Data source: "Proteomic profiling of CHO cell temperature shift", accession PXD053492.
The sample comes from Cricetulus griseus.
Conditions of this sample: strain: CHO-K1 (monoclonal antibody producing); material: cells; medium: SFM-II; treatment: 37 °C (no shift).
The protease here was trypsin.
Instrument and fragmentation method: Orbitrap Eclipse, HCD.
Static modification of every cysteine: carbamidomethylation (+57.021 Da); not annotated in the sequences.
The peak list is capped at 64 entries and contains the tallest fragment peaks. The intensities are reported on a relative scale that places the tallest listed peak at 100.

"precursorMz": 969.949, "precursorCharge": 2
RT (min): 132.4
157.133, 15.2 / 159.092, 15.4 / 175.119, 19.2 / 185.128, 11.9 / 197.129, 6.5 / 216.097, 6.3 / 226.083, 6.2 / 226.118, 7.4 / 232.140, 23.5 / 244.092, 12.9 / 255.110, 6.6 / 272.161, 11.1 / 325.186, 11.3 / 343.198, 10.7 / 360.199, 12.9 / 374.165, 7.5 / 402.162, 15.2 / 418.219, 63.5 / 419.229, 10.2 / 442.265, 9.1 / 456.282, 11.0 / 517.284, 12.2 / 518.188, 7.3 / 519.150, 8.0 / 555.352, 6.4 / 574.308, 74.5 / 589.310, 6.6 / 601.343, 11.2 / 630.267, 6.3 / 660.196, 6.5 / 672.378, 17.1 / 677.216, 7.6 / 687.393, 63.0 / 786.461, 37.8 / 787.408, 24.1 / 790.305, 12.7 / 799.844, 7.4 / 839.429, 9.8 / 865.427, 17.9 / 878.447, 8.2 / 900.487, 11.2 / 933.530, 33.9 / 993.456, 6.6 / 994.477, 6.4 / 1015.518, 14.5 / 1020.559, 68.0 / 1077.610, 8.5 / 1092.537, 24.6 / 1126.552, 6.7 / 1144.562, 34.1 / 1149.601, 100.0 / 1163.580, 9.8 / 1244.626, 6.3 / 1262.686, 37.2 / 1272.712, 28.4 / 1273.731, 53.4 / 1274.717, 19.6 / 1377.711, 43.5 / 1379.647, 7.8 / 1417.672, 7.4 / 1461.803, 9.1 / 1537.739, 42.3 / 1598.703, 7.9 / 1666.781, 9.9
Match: GTNECDIESFVLGVWGR
ID confidence: 0.99
PTMs: only the fixed ones
Cleavages seen: 14 of 16
Labelled peaks: 159.092 -> Imm-W; 175.119 -> y1+; 216.097 -> internal-TN; 226.083 -> internal-NE-H2O; 232.140 -> y2+; 244.092 -> internal-NE; 255.110 -> b3-H2O+; 374.165 -> a4+; 402.162 -> b4+; 418.219 -> y3+; 517.284 -> y4+; 518.188 -> internal-ECDI; 519.150 -> internal-NECD; 574.308 -> y5+; 660.196 -> b6-NH3+; 677.216 -> b6+; 687.393 -> y6+; 786.461 -> y7+; 790.305 -> b7+; 933.530 -> y8+; 1020.559 -> y9+; 1149.601 -> y10+; 1262.686 -> y11+; 1377.711 -> y12+; 1537.739 -> y13+; 1666.781 -> y14+
Likely also present: VAEFFQGVDVIVNASSVEDIDAGAIGQR, charge 3, m/z 969.49; its peaks: 360.199 -> y3+; 601.343 -> y6+; 672.378 -> y7+; 787.408 -> y8+; 900.487 -> y9+; 1015.518 -> y10+; 1092.537 -> b10+; 1144.562 -> y11+